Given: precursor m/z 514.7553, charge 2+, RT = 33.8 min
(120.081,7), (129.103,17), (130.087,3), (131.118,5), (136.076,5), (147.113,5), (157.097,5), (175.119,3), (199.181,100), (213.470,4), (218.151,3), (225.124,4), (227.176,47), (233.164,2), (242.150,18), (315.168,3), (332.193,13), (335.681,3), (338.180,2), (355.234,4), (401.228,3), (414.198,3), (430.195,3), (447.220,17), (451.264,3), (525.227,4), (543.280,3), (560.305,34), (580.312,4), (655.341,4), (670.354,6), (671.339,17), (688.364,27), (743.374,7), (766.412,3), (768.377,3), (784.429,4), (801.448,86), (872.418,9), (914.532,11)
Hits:
1. GVEYELYR, probability 0.90
Modified residues: none; Elemental formula: C47H69N11O15; Precursor error: -1.4 ppm; Protein match: PITH domain-containing protein 1 (pithd1, Q6NYX8); Location: 25-32; Organism: Danio rerio; Residues the ladder does not order: G1-V2
Peak assignments: 129.103 = a2 | 872.418 = y6 | 743.374 = y5 | 157.097 = b2 | 136.076 = imm(Y) | 580.312 = y4 | 175.119 = y1 | 451.264 = y3 | 338.180 = y2
Another precursor seems to contribute: IILQIDNAK/2 at m/z 514.31, with 147.113 = y1 | 218.151 = y2 | 227.176 = b2 | 332.193 = y3 | 447.220 = y4 | 560.305 = y5 | 688.364 = y6 | 801.448 = y7 | 914.532 = y8

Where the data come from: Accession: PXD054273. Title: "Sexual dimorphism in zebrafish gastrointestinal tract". This sample is of Danio rerio origin. Recorded for this sample: material: gastrointestinal tract. enzyme=trypsin. Fragmentation was carried out by HCD, with Q Exactive HF as the instrument.